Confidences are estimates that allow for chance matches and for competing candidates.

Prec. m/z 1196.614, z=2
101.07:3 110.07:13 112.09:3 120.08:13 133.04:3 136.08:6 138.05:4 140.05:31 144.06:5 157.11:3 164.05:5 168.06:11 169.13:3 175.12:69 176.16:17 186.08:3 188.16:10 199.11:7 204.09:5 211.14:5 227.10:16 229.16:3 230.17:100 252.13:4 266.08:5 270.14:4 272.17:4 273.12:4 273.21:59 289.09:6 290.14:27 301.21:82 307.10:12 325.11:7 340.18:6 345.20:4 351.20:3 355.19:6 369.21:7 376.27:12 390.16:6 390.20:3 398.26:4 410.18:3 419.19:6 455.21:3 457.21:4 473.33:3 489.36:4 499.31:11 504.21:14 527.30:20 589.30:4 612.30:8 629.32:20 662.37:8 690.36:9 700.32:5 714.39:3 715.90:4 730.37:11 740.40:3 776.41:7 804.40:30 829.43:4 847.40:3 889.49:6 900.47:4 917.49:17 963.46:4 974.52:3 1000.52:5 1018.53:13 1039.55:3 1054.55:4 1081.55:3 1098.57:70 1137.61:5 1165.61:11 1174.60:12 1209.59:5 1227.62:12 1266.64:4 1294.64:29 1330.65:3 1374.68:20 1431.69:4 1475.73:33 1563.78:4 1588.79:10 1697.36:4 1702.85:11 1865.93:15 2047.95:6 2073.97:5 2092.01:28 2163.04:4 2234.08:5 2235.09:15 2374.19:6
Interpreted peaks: immonium R-NH3 (112.09), immonium F (120.08), immonium Y (136.08), y1-H2O (157.11), y1 (175.12), int. PT (199.11), int. PI (211.14), int. PE (227.10), cleaved tag (230.17), int. PTA-H2O (252.13), int. PTA (270.14), y2-NH3 (273.12), a1 (273.21), y2 (290.14), b1 (301.21), int. PIE (340.18), int. PTAV (369.21), int. PEY (390.16), b2 (398.26), y3 (419.19), int. PIED (455.21), a3 (499.31), int. PEYN (504.21), b3 (527.30), y5-NH3 (612.30), y5 (629.32), a4 (662.37), b4 (690.36), y6 (730.37), a5 (776.41), b5 (804.40), y7 (829.43), a6 (889.49), y8 (900.47), b6 (917.49), b7-H2O (1000.52), b7 (1018.53), y10-NH3 (1081.55), y10 (1098.57), a8 (1137.61), b8 (1165.61), y11-H2O (1209.59), y11 (1227.62), b9 (1294.64), y12 (1374.68), y13 (1475.73), b12 (1563.78), y15 (1702.85), y16 (1865.93), y18 (2092.01)
Candidates, best first: {"[TMT6plex]-APEYNLTFEPTAVTPIEDR": 0.99}
Modified residues: a TMT 6/10/11-plex tag on the N-terminus
Elemental formula: C105[13C]4H167N24[15N]O35
Theoretical neutral mass: 2391.2161 Da
Matched intensity: 74%
Cleavages seen: 16 of 18
Protein match: Phosphoribosylformylglycinamidine synthase (NEMVEDRAFT_v1g79992, A7RFF5)
Location: 1065-1083

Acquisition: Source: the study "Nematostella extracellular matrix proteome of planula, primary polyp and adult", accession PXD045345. The material is from Nematostella vectensis. Experimental condition: material: decellularized mesoglea (extracellular matrix). enzyme=trypsin. Instrument = Q Exactive.